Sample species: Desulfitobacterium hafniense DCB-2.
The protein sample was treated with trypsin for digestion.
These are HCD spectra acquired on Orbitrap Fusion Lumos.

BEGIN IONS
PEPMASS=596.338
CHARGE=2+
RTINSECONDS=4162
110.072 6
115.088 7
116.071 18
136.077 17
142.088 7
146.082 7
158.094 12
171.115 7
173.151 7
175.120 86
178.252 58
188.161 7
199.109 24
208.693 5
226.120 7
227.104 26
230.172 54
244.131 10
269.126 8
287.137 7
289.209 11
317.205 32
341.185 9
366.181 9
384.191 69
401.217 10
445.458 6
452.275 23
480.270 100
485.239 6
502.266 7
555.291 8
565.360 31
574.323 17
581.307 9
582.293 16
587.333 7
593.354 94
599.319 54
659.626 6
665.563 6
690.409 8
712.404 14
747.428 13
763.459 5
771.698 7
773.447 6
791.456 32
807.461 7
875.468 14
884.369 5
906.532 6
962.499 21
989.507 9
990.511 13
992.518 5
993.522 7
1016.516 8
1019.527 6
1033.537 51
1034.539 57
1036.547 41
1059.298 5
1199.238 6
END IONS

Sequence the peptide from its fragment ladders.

The precursor appears at m/z 596.338 with charge 2+; its neutral mass is 1190.661 Da.

y series | from C-terminus | start H2O + H+ (19.018):
y1 175.120: +156.102 = R
y3 401.217: +226.097 = tentatively E + P, order unknown
y4 502.266: +101.049 = T
y5 599.319: +97.053 = P
y6 712.404: +113.085 = L/I
y7 875.468: +163.064 = Y
Between the last y ion and the whole peptide (MH+): 316.20 = S with the terminal +229.16

The b series goes from the N-terminus, and its starting value is a proton (1.007):
b1 317.205: +316.198 = S with the terminal +229.16
b2 480.270: +163.065 = Y
b3 593.354: +113.084 = L/I
b4 690.409: +97.055 = P
b5 791.456: +101.047 = T
From the last b ion to the whole peptide (MH+, less water): 382.20 = a gap of unknown composition

That gives [TMT6plex]-SYLPT{226.097}R; these steps do not settle the rest. L = Leu or Ile.

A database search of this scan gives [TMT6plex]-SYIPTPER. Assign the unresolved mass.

226.097 = PE (calculated 226.095)
Total: 1190.650 Da calculated, 1190.661 Da from the precursor.

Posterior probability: 99%
Fragment ions: 480.270 (b2+); 593.354 (b3+); 175.120 (y1+); 384.191 (y3-NH3+); 230.172 (whole tag); 599.319 (y5+); 317.205 (b1+); 791.456 (b5+); 565.360 (a3+); 227.104 (internal PE); 199.109 (internal PT); 452.275 (a2+); 136.077 (Y immonium); 582.293 (y5-NH3+); 875.468 (y7+); 712.404 (y6+); 158.094 (y1-NH3+); 289.209 (a1+); 401.217 (y3+); 581.307 (y5-H2O+); 690.409 (b4+); 171.115 (internal PT-CO); 587.333 (p-H2O++); 287.137 (y2-NH3+); 502.266 (y4+); 485.239 (y4-NH3+); 773.447 (b5-H2O+); 763.459 (a5+)